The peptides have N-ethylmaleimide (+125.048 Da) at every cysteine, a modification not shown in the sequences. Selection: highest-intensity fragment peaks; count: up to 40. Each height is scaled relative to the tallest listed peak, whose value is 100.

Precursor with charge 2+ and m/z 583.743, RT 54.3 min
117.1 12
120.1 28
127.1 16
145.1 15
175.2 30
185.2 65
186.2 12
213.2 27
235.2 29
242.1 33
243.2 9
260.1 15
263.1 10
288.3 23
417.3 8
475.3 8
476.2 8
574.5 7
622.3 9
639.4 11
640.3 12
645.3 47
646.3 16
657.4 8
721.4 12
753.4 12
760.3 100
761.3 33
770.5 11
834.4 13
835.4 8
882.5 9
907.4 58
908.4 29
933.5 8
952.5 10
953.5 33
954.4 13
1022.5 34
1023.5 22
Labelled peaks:
m/z 175.2: y1
m/z 288.3: y2
m/z 417.3: y3
m/z 645.3: y4
m/z 760.3: y5
m/z 907.4: y6
m/z 1022.5: y7
m/z 145.1: b2
m/z 260.1: b3
m/z 127.1: b2-H2O
m/z 242.1: b3-H2O
m/z 117.1: a2
m/z 120.1: immonium F
m/z 646.3: y4+i
m/z 761.3: y5+i
m/z 908.4: y6+i
m/z 1023.5: y7+i
ID: GSDFDCELR, 99%
Molecular formula: C48H71N13O19S
Monoisotopic mass: 1165.4710 Da
Matched intensity: 60%
Order not fixed by the main ion series: G1-S2

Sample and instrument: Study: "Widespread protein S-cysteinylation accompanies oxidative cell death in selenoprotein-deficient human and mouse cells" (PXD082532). The study covers Homo sapiens and Mus musculus. Conditions of this sample: extract: in-gel tryptic digest. Cleaved with trypsin. MS2 spectra: HCD, acquired on Orbitrap Fusion Lumos. Low-resolution MS/MS; allow 0.5 m/z on fragment masses.